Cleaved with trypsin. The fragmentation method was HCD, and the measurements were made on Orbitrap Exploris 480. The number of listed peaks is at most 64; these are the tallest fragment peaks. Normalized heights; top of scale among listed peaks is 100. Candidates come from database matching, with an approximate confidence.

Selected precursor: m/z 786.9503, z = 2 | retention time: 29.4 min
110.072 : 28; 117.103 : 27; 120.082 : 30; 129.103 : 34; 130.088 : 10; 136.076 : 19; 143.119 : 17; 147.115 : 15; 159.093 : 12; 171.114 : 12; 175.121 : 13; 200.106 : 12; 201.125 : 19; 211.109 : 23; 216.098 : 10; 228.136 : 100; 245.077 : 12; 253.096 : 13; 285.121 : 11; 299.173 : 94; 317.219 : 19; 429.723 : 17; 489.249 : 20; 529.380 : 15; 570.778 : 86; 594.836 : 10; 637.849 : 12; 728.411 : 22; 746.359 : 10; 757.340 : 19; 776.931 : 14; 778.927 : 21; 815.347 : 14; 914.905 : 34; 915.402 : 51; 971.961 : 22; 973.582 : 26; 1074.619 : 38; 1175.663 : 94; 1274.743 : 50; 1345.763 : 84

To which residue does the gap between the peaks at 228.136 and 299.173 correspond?
That is a gap of 71.037, so it matches alanine (A) (residue mass 71.037).

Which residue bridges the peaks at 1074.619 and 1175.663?
Gap of 101.044 observed, consistent with residue mass 101.048 for threonine (T).

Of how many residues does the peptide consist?
15 residues in total.

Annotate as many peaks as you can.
{"y1": 147.115, "y3": 317.219, "y5": 529.380, "y9": 973.582, "y10": 1074.619, "y11": 1175.663, "y12": 1274.743, "y13": 1345.763, "b2": 228.136, "b3": 299.173, "y1-H2O": 129.103, "y1-NH3": 130.088, "y14-H2O²⁺": 728.411, "b2-NH3": 211.109, "AV-CO internal": 143.119, "AV internal": 171.114, "QA internal": 200.106, "VT internal": 201.125, "DE internal": 245.077}

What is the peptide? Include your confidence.
VQAVTTDESILVGIK
Confidence: high, 99%

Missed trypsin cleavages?
Zero missed sites.

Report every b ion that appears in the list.
b2 and b3.

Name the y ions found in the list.
y1, y3, y5, y9, y10, y11, y12 and y13.

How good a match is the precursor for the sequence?
Error in ppm: +5.7 (calculated m/z 786.9458).